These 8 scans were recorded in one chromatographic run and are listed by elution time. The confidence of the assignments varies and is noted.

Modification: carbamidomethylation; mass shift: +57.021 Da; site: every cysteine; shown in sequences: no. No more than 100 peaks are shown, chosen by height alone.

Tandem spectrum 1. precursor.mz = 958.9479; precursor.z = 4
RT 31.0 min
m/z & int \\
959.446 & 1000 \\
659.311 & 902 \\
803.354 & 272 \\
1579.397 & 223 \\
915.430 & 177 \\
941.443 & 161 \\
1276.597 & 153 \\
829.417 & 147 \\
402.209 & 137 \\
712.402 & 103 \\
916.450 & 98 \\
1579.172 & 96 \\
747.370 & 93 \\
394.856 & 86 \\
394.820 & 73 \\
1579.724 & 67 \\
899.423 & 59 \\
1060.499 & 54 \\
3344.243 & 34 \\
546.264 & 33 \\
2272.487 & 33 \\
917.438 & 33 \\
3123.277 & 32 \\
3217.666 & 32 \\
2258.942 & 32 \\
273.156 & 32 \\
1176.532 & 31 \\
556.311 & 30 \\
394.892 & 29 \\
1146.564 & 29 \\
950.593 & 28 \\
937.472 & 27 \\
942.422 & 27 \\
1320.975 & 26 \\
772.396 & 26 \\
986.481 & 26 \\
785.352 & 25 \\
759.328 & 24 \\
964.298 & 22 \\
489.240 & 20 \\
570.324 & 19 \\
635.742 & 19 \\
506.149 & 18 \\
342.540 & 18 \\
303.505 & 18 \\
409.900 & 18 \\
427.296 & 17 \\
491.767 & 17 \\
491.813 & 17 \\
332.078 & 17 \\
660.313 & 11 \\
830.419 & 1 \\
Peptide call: none found

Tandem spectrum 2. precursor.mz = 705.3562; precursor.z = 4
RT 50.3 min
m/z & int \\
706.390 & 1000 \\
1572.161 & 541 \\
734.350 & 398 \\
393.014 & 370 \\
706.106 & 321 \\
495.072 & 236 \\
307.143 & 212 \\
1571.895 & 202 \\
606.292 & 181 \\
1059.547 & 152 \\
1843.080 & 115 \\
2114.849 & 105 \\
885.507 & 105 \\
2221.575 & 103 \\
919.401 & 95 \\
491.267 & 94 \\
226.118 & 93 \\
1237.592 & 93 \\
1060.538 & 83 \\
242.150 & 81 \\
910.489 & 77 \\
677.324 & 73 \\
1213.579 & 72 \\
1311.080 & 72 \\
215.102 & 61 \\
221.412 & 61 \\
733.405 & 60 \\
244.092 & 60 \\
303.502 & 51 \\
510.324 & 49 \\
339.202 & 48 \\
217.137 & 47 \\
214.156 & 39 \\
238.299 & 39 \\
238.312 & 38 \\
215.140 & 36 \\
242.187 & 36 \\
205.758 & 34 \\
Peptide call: not identified

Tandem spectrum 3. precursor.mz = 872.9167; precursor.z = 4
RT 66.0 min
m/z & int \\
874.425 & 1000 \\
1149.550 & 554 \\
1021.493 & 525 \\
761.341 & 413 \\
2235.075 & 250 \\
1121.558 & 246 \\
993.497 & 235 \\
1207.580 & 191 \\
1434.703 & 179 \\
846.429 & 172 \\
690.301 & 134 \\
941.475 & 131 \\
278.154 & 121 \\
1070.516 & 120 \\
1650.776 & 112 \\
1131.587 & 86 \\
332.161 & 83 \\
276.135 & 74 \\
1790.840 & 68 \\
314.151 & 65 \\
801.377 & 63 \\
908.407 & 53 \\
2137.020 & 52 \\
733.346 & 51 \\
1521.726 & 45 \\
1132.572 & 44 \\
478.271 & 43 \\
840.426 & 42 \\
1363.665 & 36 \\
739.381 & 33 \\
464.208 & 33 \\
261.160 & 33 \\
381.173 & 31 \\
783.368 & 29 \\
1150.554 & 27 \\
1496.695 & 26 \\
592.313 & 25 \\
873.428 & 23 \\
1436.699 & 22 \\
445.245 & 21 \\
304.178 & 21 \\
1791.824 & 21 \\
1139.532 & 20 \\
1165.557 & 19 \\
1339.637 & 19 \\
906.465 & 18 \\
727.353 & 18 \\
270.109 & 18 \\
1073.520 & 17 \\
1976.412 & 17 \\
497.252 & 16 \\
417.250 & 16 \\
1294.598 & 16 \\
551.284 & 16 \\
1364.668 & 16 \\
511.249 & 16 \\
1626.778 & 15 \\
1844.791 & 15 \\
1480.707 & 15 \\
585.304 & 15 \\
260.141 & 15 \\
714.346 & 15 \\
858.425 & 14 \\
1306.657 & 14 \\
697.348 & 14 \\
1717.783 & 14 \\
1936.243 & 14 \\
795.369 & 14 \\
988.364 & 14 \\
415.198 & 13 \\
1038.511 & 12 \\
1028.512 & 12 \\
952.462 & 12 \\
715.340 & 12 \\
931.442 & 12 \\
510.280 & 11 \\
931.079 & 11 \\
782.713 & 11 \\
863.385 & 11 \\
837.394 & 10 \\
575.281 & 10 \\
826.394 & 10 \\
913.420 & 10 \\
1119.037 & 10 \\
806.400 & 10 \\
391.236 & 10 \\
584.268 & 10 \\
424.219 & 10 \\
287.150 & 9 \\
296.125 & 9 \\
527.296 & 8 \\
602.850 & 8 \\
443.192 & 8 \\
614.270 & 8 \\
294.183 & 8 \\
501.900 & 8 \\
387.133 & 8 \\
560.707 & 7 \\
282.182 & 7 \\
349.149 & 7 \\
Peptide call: unknown

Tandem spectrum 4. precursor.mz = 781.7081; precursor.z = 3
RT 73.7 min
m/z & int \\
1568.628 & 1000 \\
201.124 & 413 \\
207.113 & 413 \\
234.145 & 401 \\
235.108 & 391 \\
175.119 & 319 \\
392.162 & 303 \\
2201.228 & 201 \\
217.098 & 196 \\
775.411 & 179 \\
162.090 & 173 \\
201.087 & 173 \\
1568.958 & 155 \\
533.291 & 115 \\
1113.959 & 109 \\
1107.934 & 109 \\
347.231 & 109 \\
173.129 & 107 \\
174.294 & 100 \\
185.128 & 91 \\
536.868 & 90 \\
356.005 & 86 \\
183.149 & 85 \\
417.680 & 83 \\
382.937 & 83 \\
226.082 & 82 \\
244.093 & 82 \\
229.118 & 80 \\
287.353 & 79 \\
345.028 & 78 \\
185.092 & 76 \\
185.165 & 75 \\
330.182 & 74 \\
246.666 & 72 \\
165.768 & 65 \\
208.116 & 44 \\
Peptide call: unassigned

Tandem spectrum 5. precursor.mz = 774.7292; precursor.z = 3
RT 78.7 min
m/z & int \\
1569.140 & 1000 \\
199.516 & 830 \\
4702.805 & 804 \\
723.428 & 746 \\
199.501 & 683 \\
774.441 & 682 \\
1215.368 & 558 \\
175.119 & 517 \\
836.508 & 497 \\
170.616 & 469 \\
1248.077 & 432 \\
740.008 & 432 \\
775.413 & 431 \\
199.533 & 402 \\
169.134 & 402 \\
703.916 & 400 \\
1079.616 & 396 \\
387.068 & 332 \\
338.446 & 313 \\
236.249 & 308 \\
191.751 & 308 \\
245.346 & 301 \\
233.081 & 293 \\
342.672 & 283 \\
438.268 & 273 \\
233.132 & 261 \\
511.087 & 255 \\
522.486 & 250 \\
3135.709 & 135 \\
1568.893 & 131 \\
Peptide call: none found

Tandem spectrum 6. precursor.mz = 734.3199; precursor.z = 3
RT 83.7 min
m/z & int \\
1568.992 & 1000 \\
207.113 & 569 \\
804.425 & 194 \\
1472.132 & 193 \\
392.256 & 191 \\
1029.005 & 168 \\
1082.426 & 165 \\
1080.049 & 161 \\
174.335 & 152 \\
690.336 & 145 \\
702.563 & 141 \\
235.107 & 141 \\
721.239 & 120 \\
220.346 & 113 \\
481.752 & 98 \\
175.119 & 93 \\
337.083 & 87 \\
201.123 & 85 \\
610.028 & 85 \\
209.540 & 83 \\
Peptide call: SFFSNNQPCCDNNERRR (confidence 60%) / other (confidence 40%)
Peak identities: 207.113 = a2, 1082.426 = b9, 235.107 = b2, 175.119 = y1

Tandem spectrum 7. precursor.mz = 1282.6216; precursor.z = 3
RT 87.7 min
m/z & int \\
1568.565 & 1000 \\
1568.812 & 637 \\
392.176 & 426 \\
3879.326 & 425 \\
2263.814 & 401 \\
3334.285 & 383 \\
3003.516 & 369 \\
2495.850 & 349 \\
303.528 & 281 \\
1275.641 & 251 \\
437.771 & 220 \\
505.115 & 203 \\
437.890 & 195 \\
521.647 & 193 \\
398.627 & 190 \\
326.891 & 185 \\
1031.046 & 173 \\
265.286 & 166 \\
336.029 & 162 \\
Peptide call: none found

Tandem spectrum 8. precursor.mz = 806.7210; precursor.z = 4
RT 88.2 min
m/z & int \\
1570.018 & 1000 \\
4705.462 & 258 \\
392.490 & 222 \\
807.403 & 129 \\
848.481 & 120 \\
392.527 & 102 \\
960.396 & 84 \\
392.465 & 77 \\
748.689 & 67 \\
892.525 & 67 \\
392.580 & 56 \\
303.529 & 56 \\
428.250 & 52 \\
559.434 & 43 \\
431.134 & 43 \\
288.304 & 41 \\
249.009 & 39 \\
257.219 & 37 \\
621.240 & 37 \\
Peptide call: no confident match

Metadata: The material is from Schistosoma mansoni. The digest was prepared with trypsin.